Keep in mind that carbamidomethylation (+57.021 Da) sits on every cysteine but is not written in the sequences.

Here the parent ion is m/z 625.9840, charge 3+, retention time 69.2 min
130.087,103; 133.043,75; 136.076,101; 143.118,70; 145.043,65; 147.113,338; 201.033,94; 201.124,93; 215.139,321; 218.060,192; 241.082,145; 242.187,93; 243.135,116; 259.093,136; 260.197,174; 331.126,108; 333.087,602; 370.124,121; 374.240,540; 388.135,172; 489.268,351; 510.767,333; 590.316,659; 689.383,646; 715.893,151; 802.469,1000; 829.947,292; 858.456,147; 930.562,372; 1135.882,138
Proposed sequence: CGDLEEELKIVTN[Deamidated]NLK
Reliability: 0.70
Lower-ranked matches: CGDLEEELKIVTNN[Deamidated]LK, probability 0.30
The fragments leave the site open.
Protein: Tropomyosin beta chain (Tpm2, P58774)
Residues: 190-205
Neutral mass: 1874.930 Da
Fragment assignments (top candidate):
130.087: y1-NH3
133.043: a1
147.113: y1
201.124: internal VT
215.139: internal LE-CO
218.060: b2
241.082: internal EE-H2O
242.187: y2-H2O
243.135: internal LE
259.093: internal EE
260.197: y2
331.126: internal TN[Deamidated]N
333.087: b3
370.124: internal EEE-H2O
374.240: y3
388.135: internal EEE
489.268: y4
590.316: y5
689.383: y6
715.893: y12++
802.469: y7
829.947: y14++
858.456: y15++
930.562: y8

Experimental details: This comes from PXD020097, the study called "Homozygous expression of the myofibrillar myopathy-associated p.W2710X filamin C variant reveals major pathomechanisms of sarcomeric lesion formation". The biological source of the sample is Mus musculus. Experimental condition: material: soleus muscle fiber sarcoplasm, laser-microdissected; extract: tryptic digest. Peptides were produced with trypsin as the protease. Mass spectrometer: Q Exactive.